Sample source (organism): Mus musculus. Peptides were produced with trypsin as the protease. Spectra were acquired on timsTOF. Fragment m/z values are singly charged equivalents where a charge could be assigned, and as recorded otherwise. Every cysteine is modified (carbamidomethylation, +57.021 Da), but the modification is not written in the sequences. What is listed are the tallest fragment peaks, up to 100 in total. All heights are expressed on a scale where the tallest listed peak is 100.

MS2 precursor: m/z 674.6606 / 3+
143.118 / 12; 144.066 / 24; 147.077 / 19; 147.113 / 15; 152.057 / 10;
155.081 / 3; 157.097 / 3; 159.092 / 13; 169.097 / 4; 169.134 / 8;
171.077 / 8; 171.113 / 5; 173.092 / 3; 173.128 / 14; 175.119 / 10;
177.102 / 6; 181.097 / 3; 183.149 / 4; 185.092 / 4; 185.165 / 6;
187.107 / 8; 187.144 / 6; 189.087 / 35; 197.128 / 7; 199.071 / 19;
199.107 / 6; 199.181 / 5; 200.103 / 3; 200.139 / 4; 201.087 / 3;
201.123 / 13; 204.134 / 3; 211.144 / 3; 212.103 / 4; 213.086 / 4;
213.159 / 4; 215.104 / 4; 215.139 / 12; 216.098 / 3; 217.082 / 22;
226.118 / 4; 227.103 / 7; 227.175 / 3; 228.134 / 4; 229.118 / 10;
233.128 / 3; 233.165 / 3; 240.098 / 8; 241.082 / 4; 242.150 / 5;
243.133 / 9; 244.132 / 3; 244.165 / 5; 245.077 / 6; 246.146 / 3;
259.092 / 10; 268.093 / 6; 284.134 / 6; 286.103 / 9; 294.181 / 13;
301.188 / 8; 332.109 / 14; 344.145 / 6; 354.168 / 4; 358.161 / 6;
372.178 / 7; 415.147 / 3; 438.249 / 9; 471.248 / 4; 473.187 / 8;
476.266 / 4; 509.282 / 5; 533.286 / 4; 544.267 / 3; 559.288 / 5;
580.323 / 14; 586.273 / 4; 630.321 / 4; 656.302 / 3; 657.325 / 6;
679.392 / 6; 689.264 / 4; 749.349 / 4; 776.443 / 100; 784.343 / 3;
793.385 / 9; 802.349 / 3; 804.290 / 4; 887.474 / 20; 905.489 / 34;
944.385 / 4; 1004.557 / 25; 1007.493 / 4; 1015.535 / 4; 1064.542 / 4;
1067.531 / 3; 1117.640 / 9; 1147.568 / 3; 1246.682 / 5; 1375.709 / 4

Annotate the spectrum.
147.11 → y1 +K
244.17 → y2 +P
301.19 → y3 +G
438.25 → y4 +H
509.28 → y5 +A
580.32 → y6 +A
679.39 → y7 +V
776.44 → y8 +P
905.49 → y9 +E
1004.56 → y10 +V
1117.64 → y11 +L
1246.68 → y12 +E
1375.71 → y13 +E
217.08 → b2 +DT
887.47 → y9-H2O
199.07 → b2-H2O
286.10 → b3-H2O
415.15 → b4-H2O
189.09 → a2
143.12 → internal-VA-CO
155.08 → internal-GP
169.13 → internal-PV-CO
171.11 → internal-VA
185.17 → internal-LV-CO
187.11 → internal-DV-CO
197.13 → internal-PV
199.11 → internal-EP-CO
201.12 → internal-VE-CO
213.16 → internal-LV
215.10 → internal-DV
215.14 → internal-EL-CO
227.10 → internal-EP
229.12 → internal-VE
241.08 → internal-EE-H2O
242.15 → internal-VAA
243.13 → internal-EL
245.08 → internal-ED
259.09 → internal-EE
332.11 → internal-SED
344.15 → internal-EDV
354.17 → internal-EEL-H2O
358.16 → internal-VEE
372.18 → internal-EEL
471.25 → internal-VEEL
473.19 → internal-EDVE
476.27 → internal-PVAAH
533.29 → internal-PVAAHG

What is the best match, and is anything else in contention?
DTSEDVEELVEPVAAHGPK
Probability correct: 0.99

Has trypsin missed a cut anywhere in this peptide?
Zero.

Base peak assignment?
The m/z 776.443 peak is y8, meaning the last 8 residues (PVAAHGPK), charge 1+.

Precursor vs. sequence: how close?
m/z calculated: 674.6603. Resulting error: +0.5 ppm.